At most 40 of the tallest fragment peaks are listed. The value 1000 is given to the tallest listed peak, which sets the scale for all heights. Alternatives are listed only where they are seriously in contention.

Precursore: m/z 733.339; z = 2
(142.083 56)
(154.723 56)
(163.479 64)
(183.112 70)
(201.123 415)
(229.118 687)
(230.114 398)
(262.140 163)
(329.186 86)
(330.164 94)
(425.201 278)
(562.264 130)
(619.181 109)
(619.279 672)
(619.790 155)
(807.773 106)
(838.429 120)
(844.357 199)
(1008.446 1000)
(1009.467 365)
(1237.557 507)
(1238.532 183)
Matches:
#1 VETQFQNGHYDK - 0.99
Elemental formula: C64H92N18O22 | Calculated mass: 1464.6634 Da | Matched intensity: 77% | Species: Homo sapiens | Residues the ladder does not order: V1-E2, F5-N7, D11-K12
What each peak is: 262.140 y2; 425.201 y3; 562.264 y4; 619.279 y5; 1008.446 y8; 1237.557 y10; 229.118 b2; 330.164 b3; 844.357 y7-NH3; 201.123 a2; 230.114 int TQ

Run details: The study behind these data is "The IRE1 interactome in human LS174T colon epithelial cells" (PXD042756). Organism: Homo sapiens. Sample conditions: strain: LS174T; material: colon epithelial cell line. Proteins were digested with trypsin. Mass spectrometer: Q Exactive. Fragment peaks have been charge-reduced to 1+ wherever their charge could be determined.